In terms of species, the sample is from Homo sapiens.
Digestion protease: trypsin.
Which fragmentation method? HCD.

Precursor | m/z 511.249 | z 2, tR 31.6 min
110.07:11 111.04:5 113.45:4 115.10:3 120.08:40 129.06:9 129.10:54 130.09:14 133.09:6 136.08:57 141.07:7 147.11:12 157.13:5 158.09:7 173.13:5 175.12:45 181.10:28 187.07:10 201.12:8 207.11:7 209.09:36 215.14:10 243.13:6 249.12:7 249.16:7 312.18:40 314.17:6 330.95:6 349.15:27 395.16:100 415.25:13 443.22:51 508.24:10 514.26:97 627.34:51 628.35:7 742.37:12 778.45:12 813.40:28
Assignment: (pyro)-QPADLAMHR
Probability correct: 0.99
Modifications: cyclisation to pyroglutamate on the N-terminus | Molecular formula: C43H68N14O13S | Explained intensity: 61% | Cleavages seen: 7 of 8 | Source protein: Zinc finger protein 668 (ZNF668, Q96K58) | Position in protein: 319-327 | Measured neutral mass: 1020.483 Da
Fragment matches: y1 = 175.12 | y2 = 312.18 | y3 = 443.22 | y4 = 514.26 | y5 = 627.34 | y5^2 = 314.17 | y6 = 742.37 | y7 = 813.40 | b2 = 209.09 | b4 = 395.16 | b5 = 508.24 | y1-17 = 158.09 | a2 = 181.10 | int. AD = 187.07 | immonium H = 110.07